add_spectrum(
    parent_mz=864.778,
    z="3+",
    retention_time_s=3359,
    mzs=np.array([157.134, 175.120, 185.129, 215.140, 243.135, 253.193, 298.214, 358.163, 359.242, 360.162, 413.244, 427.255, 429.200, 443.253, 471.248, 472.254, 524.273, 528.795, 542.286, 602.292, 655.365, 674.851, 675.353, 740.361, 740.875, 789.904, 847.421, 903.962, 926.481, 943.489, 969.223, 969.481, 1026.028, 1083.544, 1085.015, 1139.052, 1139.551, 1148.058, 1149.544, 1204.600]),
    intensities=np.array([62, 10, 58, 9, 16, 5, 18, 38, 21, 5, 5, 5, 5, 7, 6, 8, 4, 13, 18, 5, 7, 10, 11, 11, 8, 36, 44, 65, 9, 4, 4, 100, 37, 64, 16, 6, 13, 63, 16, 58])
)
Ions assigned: y(16)++ 969.481; y(15)++ 903.962; y(18)++ 1083.544; y(19)++ 1148.058; a(2) 157.134; b(2) 185.129; y(20)++ 1204.600; y(14)++ 847.421; int. LED 358.163; y(17)++ 1026.028; y(13)++ 789.904; b(3) 298.214; b(5) 542.286; int. LE 243.135; y(19)-NH3++ 1139.551; y(9)++ 528.795; y(11)++ 13C 675.353; y(12)++ 740.361; y(11)++ 674.851; int. LE-CO 215.140; y(8)-NH3 926.481; y(8)++ 472.254; b(6) 655.365; int. ILED 471.248; y(19)-H2O++ 1139.052; int. DIM 360.162; b(4) 427.255; int. EDIA 429.200; b(5)-H2O 524.273; y(8) 943.489
Interpretation: AILEDIMLDVMYEIPS(fo)REDIAK
Probability correct: 80%

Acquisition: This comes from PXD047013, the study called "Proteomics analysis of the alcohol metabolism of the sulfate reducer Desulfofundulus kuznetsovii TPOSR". The sample comes from Desulfofundulus sp. TPOSR. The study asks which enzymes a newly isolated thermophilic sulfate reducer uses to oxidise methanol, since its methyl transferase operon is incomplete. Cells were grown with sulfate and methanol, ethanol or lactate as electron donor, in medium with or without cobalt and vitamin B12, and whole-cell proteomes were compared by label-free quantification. Sample details: strain: TPOSR (DSM 110707); genome: GCF_011393055.1; material: cells; treatment: lactate (20 mM) as electron donor; time: mid-exponential phase. Proteolysis was carried out with trypsin. Instrument: Orbitrap Exploris 480, HCD.